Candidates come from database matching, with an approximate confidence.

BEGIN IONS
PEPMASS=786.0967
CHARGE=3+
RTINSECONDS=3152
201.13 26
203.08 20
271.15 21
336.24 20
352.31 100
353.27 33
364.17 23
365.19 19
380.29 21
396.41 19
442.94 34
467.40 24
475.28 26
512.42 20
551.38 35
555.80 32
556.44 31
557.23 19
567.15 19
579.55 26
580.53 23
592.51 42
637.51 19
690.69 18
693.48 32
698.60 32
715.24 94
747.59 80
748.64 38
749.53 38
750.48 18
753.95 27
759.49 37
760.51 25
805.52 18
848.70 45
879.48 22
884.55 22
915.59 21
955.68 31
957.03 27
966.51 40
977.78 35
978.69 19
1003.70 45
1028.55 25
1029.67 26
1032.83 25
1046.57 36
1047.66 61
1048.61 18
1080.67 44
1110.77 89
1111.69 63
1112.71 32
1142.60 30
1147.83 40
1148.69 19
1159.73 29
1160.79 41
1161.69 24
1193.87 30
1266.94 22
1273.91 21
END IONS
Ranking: {"TIHGGIGLVELGVPEHPVAQPVH": "99%"}
Mods: none | Elemental formula: C107H170N30O30 | Theoretical neutral mass: 2355.2699 Da | Backbone bonds with an ion: 10 of 22 | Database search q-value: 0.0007 | Measured neutral mass: 2355.268 Da | Specificity: one end was not made by the enzyme | Order taken from the database: T1-I6, G7-L8, P14-E15, P17-V18, A19-H23
Annotated peaks:
ion	m/z
y5	551.38
y7	747.59
y8	884.55
y8²⁺	442.94
y10	1110.77
y12	1266.94
y13²⁺	690.69
b6	579.55
b8	749.53
b9	848.70
b10	977.78
b12	1147.83
b16²⁺	805.52
y3 or b3	352.31
y7 isotope	748.64
b8 isotope	750.48
b10 isotope	978.69
y10 isotope	1111.69
b12 isotope	1148.69

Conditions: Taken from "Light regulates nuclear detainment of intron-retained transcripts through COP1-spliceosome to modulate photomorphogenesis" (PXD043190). The sample was taken from Arabidopsis thaliana. The sample: genotype: DCS4 overexpression (Flag tag); treatment: immunoprecipitation bait DCS4 (Flag tag). The digesting enzyme was trypsin. For these measurements the instrument was Orbitrap Fusion and fragmentation was done by HCD. Fragments were measured at unit resolution, so match them within 0.5 m/z.